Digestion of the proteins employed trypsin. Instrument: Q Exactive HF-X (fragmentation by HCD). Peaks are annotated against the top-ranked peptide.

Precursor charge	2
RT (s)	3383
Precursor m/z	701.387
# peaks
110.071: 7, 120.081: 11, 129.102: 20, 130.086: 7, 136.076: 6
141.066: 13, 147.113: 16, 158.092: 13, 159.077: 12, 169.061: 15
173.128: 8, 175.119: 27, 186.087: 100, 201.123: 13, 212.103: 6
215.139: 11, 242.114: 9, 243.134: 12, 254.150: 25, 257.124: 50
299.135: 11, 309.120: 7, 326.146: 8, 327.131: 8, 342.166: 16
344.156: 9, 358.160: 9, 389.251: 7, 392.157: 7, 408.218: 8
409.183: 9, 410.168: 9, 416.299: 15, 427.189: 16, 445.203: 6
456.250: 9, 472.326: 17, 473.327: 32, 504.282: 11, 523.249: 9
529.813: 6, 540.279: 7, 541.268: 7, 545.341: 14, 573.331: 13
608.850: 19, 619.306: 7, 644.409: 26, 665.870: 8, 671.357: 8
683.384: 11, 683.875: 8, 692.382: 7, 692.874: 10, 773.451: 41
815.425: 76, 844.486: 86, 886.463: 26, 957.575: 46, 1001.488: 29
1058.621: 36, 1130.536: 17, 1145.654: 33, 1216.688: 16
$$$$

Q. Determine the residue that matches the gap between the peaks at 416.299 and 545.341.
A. The gap is 129.042, which matches glutamate (E), residue mass 129.043.

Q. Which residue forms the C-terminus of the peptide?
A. K, lysine.

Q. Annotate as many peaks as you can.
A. y1-H2O = 129.10; y1-NH3 = 130.09; internal-AS-H2O = 141.07; y1 = 147.11; a2 = 158.09; internal-AS = 159.08; b2-NH3 = 169.06; b2 = 186.09; internal-TL = 215.14; b3 = 257.12; b4-H2O = 326.15; b4-NH3 = 327.13; b4 = 344.16; internal-EVE = 358.16; y3 = 416.30; b5-H2O = 427.19; b5 = 445.20; y9++ = 529.81; b6-H2O = 540.28; b6-NH3 = 541.27; y4 = 545.34; y10++ = 573.33; y11++ = 608.85; y5 = 644.41; y12++ = 665.87; precursor-H2O++ = 692.38; precursor-NH3++ = 692.87; y6 = 773.45; y7 = 844.49; y8 = 957.58; y9 = 1058.62; y10 = 1145.65; y11 = 1216.69

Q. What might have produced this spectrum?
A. ANASTLAEVERLK
Conf.: confident, 99%

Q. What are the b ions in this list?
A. b2, b3, b4 and b5.

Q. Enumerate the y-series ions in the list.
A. y1, y3, y4, y5, y6, y7, y8, y9, y10, y11 and y12.